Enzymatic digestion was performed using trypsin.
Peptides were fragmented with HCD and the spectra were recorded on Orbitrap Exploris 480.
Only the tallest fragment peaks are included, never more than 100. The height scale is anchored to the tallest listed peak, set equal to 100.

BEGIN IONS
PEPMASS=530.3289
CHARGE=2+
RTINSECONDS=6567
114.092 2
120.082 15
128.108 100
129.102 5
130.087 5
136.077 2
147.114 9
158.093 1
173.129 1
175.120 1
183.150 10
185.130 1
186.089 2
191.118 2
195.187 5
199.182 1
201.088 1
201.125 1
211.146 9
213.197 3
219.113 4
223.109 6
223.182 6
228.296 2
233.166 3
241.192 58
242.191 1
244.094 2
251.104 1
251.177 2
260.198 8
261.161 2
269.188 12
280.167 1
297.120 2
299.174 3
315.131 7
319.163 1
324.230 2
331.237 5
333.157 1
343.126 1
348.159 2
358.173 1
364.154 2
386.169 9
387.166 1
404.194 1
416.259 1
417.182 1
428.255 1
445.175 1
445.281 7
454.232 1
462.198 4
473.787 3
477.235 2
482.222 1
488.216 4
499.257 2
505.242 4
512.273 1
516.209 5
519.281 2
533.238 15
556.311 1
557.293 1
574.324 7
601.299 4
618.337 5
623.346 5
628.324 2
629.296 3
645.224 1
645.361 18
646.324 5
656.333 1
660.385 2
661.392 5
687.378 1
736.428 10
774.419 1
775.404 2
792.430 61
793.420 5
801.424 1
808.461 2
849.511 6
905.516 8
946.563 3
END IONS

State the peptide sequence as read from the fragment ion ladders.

The precursor is at m/z 530.3289, its charge is 2+, and its neutral mass is 1058.643 Da.

Take water plus a proton (19.018) as the start and read the y series from the C-terminus:
y1 147.114: +128.096 = K
y2 260.198: +113.084 = L/I
y 623.346: +363.148 = an unread stretch
y 736.428: +113.082 = L/I
y 849.511: +113.083 = L/I
y 946.563: +97.052 = P
Subtract the last y ion from the whole peptide (MH+): 113.09 = L/I

Take a proton (1.007) as the start and read the b series from the N-terminus:
b2 211.146: +210.139 = perhaps L/I + P (order unknown)
b3 324.230: +113.084 = L/I

Result: LPLL[363.148]LK, incomplete where a mass is shown. Any L could be I.

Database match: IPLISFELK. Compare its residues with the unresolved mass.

SFE weighs 363.143, for the gap of 363.148.
Whole peptide: calculated 1058.638 Da, measured 1058.643.

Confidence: 99%
Interpreted peaks:
120.082,imm F
129.102,y1-H2O+
130.087,y1-NH3+
147.114,y1+
183.150,a2+
211.146,b2+
260.198,y2+
324.230,b3+
416.259,y7-H2O++
473.787,y8++
519.281,y4-NH3+
623.346,y5+
736.428,y6+
849.511,y7+
946.563,y8+